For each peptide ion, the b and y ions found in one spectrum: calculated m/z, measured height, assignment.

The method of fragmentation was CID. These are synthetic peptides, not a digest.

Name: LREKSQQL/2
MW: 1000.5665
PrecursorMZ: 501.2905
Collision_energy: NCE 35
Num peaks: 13
260.160 13 y2+
270.192 10 b2+
371.714 23 b6++
388.219 3 y3+
399.235 13 b3+
435.743 33 b7++
444.749 100 y7++
475.251 17 y4+
527.330 43 b4+
603.346 3 y5+
614.362 7 b5+
732.389 10 y6+
742.421 43 b6+

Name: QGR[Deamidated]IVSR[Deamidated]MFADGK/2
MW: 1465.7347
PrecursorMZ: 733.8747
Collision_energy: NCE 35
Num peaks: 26
319.161 14 y3+
343.172 8 b3+
390.198 19 y4+
413.200 2 y7++
456.257 6 b4+
537.267 31 y5+
539.279 3 b9++
555.325 6 b5+
562.792 6 y10++
632.311 3 b11++
641.335 7 y11++
642.357 2 b6+
668.307 34 y6+
669.845 7 y12++
799.442 3 b7+
825.392 14 y7+
912.424 100 y8+
930.483 4 b8+
1011.493 57 y9+
1077.551 5 b9+
1124.577 30 y10+
1148.588 7 b10+
1263.615 10 b11+
1281.662 1 y11+
1320.636 2 b12+
1338.683 1 y12+

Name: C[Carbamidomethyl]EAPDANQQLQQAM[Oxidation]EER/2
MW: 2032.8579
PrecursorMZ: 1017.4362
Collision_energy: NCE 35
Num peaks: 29
304.162 2 y2+
361.118 6 b3+
433.204 5 y3+
573.197 3 b5+
580.240 11 y4+
644.234 4 b6+
651.277 17 y5+
731.341 1 y12++
758.277 4 b7+
779.335 21 y6+
837.381 100 y14++
872.900 57 y15++
886.336 5 b8+
907.394 30 y7+
1020.478 2 y8+
1127.479 10 b10+
1148.536 16 y9+
1255.537 9 b11+
1276.595 12 y10+
1383.596 8 b12+
1390.638 14 y11+
1454.633 5 b13+
1461.675 8 y12+
1576.702 1 y13+
1601.668 3 b14+
1673.755 9 y14+
1730.711 2 b15+
1744.792 1 y15+
1859.753 3 b16+

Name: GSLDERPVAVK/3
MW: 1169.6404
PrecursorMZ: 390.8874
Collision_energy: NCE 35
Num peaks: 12
145.061 4 b2+
257.173 2 y5++
258.145 1 b3+
329.661 2 b6++
335.224 3 y6++
373.172 7 b4+
399.745 48 y7++
427.722 2 b8++
457.259 52 y8++
512.775 2 b10++
513.340 5 y5+
513.801 100 y9++

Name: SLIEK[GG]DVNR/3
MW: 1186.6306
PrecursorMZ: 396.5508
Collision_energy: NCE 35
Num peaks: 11
201.123 11 b2+
289.162 4 y2+
314.207 6 b3+
343.198 2 b5++
373.201 5 y5++
388.230 3 y3+
437.723 7 y6++
443.250 2 b4+
450.245 2 b7++
494.265 100 y7++
503.257 4 y4+